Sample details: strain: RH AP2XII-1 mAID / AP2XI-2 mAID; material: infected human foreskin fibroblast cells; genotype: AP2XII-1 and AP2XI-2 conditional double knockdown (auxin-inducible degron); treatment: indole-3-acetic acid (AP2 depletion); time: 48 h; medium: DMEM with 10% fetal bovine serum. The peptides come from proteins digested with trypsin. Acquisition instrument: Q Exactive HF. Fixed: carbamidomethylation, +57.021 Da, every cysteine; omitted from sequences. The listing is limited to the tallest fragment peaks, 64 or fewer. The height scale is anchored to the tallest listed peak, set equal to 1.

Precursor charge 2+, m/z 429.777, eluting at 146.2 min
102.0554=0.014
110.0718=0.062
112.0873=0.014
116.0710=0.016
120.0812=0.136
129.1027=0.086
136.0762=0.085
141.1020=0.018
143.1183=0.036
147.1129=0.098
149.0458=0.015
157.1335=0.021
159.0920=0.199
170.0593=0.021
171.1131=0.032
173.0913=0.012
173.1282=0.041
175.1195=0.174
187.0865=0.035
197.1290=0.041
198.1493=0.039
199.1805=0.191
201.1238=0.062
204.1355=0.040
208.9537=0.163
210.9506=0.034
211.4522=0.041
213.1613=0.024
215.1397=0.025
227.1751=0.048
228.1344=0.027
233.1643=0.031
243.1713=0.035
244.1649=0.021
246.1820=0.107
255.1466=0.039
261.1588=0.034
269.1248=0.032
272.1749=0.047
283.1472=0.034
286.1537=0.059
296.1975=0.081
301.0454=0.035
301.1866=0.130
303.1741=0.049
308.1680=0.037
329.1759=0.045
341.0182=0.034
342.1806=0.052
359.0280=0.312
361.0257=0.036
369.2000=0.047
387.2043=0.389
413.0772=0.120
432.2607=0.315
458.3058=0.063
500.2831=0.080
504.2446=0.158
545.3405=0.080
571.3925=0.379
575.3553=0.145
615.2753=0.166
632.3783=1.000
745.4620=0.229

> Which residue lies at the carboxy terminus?
Residue: lysine (K).

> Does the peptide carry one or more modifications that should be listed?
No modifications to list.

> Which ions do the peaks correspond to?
129.1027 y1-18, 147.1129 y1, 159.0920 immonium W, 199.1805 a2, 227.1751 b2, 246.1820 y2, 296.1975 b3-18, 387.2043 internal-SLW, 432.2607 y3, 545.3405 y4, 632.3783 y5, 745.4620 y6

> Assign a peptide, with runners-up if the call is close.
ILSLWVK, confident

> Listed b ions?
b2.

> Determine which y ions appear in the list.
y1, y2, y3, y4, y5 and y6.